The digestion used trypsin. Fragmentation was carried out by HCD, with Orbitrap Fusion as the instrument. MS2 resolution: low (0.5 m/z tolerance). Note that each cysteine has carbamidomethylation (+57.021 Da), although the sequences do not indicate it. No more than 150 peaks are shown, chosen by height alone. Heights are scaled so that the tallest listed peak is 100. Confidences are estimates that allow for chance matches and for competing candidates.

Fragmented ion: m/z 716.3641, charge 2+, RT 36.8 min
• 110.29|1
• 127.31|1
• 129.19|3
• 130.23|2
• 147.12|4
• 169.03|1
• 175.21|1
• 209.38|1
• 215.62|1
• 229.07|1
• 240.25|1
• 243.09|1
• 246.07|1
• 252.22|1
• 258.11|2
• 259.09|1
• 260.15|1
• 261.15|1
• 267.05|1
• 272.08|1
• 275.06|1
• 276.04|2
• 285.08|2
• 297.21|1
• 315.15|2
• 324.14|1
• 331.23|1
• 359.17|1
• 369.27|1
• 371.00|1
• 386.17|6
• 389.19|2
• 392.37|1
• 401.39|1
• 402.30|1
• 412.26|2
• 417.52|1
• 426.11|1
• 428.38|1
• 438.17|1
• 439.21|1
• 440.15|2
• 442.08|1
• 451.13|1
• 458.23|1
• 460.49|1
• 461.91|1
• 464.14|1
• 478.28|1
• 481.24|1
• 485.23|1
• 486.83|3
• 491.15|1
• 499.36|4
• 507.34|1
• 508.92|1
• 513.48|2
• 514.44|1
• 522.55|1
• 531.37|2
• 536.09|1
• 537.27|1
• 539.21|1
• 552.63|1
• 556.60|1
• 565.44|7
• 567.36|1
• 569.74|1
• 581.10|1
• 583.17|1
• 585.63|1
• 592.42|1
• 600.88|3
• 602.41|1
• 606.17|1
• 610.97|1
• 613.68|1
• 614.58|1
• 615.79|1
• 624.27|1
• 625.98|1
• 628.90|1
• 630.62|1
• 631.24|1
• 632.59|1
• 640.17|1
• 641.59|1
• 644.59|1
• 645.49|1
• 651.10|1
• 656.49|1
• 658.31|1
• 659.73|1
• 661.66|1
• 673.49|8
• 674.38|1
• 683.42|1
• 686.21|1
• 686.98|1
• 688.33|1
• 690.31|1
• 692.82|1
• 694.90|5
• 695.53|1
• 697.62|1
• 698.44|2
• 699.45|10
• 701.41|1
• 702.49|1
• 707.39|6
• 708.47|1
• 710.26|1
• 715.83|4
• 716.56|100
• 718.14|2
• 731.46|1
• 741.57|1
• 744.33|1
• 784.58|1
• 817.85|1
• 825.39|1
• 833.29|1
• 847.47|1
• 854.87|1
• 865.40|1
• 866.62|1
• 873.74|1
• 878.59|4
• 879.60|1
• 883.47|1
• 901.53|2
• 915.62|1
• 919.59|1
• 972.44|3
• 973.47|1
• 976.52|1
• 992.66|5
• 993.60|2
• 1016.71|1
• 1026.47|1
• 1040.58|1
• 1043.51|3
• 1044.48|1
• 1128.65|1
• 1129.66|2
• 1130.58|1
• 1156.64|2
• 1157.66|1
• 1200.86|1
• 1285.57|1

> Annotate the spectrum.
147.12 = y1 | 276.04 = y2 | 389.19 = y3 | 531.37 = y5 | 731.46 = y7 | 878.59 = y8 | 992.66 = y9 | 1129.66 = y10 | 565.44 = y10^2 | 600.88 = y11^2 | 644.59 = y12^2 | 440.15 = b5 | 701.41 = b7 | 901.53 = b9 | 972.44 = b10 | 1043.51 = b11 | 1156.64 = b12 | 1285.57 = b13 | 129.19 = y1-18 | 258.11 = y2-18 | 285.08 = b4-18 | 883.47 = b9-18 | 1026.47 = b11-17 | 275.06 = a4 | 412.26 = a5 | 707.39 = precursor-18^2 | 702.49 = b7+i | 879.60 = y8+i | 973.47 = b10+i | 993.60 = y9+i | 1044.48 = b11+i | 1130.58 = y10+i | 1157.66 = b12+i

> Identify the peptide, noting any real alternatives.
GSSAHNFTVAALEK (confident, 99%)

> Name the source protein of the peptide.
Putative aliphatic sulfonates-binding protein (KEC54_18725, A0AAX3WAH7), residues 143 to 156; the same sequence is also encoded elsewhere (other genes: 1).

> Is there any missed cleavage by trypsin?
None were missed.

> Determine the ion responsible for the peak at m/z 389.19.
The peak at m/z 389.19 is the ion y3, which here means the last 3 residues (LEK), charge 1+.